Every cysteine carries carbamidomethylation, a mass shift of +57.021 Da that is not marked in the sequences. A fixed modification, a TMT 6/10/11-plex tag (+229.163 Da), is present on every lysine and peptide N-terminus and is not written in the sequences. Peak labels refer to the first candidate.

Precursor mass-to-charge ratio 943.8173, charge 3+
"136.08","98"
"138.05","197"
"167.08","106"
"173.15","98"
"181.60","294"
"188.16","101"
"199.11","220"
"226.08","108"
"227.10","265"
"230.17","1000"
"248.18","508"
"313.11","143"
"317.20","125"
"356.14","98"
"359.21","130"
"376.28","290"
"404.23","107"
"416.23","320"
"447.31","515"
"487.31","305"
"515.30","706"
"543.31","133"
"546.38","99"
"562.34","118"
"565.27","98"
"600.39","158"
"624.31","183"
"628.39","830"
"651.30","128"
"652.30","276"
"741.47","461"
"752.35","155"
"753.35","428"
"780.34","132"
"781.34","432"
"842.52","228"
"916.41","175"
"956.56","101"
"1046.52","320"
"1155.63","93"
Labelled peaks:
376.28 y1 +K
447.31 y2 +A
562.34 y3 +D
1046.52 y7
359.21 b1 +E
416.23 b2 +G
515.30 b3 +V
628.39 b4 +I
741.47 b5 +L
842.52 b6 +T
956.56 b7 +N
487.31 a3
600.39 a4
199.11 int(PE-CO)
227.10 int(PE)
356.14 int(PEE)
230.17 intact tag
Proposed sequence: EGVILTNESVASPEQPEEEDAK
Match probability: 0.99
Calculated monoisotopic mass: 2828.4333 Da; Explained intensity: 59%; Cleavages seen: 11 of 21; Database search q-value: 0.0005; Order taken from the database: E8-Q15, P16-E19

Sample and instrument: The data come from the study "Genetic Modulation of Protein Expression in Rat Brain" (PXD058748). The biological material was derived from Rattus norvegicus. Conditions of this sample: material: whole brain. Enzyme used for proteolysis: trypsin. The instrument in this experiment was Orbitrap Fusion; ions were fragmented by HCD.